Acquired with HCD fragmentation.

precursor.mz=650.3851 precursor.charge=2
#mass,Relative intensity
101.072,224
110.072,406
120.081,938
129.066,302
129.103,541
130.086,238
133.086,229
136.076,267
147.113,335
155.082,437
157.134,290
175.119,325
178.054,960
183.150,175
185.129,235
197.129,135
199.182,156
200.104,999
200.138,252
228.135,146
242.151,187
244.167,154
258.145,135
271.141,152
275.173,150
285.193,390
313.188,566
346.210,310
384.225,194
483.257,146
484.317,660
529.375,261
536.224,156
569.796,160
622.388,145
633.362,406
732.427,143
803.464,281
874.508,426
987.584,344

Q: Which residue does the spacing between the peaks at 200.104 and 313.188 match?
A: Observed 113.084, residue mass 113.084, matched to leucine or isoleucine (L/I).

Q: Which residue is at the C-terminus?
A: That is lysine (K).

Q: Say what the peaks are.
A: 147.113 (y1) | 275.173 (y2) | 346.210 (y3) | 633.362 (y6) | 732.427 (y7) | 803.464 (y8) | 874.508 (y9) | 987.584 (y10) | 129.066 (b2) | 200.104 (b3) | 313.188 (b4) | 129.103 (y1-18) | 130.086 (y1-17) | 258.145 (y2-17) | 101.072 (a2) | 285.193 (a4) | 242.151 (int AAV)

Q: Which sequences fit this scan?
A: GAAILAAVSSIAQK - 99%

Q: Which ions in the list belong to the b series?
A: b2, b3 and b4.

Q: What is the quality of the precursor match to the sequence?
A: The error is -0.1 ppm, given a calculated m/z of 650.3852.